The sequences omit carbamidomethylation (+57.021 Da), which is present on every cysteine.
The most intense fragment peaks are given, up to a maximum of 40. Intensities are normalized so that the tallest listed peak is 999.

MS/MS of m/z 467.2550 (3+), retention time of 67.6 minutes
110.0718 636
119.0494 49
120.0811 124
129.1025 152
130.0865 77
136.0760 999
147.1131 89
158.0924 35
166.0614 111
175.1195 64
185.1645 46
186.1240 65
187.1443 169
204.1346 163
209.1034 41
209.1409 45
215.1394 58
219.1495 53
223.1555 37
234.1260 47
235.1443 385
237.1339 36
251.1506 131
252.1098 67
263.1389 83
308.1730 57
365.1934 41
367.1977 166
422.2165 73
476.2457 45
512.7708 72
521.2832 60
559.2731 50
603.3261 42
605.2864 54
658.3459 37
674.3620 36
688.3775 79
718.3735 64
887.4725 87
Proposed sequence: YVIHNVAHVYGK
Reliability: 0.99
PTMs: none
Calculated monoisotopic mass: 1398.7408 Da
Error: +1.7 ppm
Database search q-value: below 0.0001
Protein: Glutamine synthetase (glnA, A0ABR4RK06)
Measured neutral mass: 1398.743 Da
Stretches of unproven order: Y1-V2, N5-V6, H8-V9
Marked peaks:
110.0718 636 immonium H
119.0494 49 ?
120.0811 124 ?
129.1025 152 y1-18
130.0865 77 y1-17
136.0760 999 immonium Y
147.1131 89 y1
158.0924 35 ?
166.0614 111 ?
175.1195 64 ?
185.1645 46 ?
186.1240 65 y2-18
187.1443 169 ?
204.1346 163 y2
209.1034 41 int AH
209.1409 45 int HV-28
215.1394 58 ?
219.1495 53 ?
223.1555 37 int IH-28
234.1260 47 ?
235.1443 385 a2
237.1339 36 int HV
251.1506 131 int IH
252.1098 67 int HN
263.1389 83 b2
308.1730 57 int VAH
365.1934 41 int IHN
367.1977 166 y3
422.2165 73 int HNVA
476.2457 45 ?
512.7708 72 y9^2
521.2832 60 ?
559.2731 50 ?
603.3261 42 y5
605.2864 54 ?
658.3459 37 ?
674.3620 36 y6
688.3775 79 ?
718.3735 64 ?
887.4725 87 y8

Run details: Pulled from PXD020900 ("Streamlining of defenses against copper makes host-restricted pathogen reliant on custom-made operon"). Organism(s): Bordetella bronchiseptica. The sample: material: cells; medium: Stainer-Scholte medium. The digestion used trypsin. The instrument was Q Exactive.